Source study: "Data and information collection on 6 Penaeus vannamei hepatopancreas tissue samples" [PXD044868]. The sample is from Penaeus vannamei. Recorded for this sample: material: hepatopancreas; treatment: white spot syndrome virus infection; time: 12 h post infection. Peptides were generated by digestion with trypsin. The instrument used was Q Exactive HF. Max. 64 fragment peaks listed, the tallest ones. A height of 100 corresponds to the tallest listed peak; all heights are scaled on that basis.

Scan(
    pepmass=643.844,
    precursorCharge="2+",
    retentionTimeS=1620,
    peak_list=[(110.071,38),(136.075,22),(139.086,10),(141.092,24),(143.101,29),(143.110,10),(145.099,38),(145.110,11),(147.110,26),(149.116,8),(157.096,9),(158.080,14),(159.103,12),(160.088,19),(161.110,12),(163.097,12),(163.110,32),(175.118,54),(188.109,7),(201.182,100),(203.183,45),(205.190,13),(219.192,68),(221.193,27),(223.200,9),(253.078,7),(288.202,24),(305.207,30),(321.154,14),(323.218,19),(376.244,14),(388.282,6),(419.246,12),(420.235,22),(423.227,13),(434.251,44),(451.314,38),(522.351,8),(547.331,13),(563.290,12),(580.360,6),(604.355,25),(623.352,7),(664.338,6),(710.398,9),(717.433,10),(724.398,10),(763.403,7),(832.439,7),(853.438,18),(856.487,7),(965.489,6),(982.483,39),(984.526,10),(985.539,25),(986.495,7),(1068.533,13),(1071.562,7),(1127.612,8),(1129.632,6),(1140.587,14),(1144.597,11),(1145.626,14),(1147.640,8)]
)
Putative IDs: {"[iTRAQ8plex]-EETVSVYR": "99%"}
Elemental formula: C49[13C]7H91N14[15N]O19
Matched intensity: 17%
Backbone bonds with an ion: 5 of 7
Neutral mass: 1285.673 Da
Stretches of unproven order: S5-Y7
What each peak is:
175.12: y1
434.25: b1
136.08: imm. Y
853.44: y7
321.15: y2-NH3
563.29: b2
724.40: y6
763.40: b4
623.35: y5
832.44: b5-H2O
664.34: b3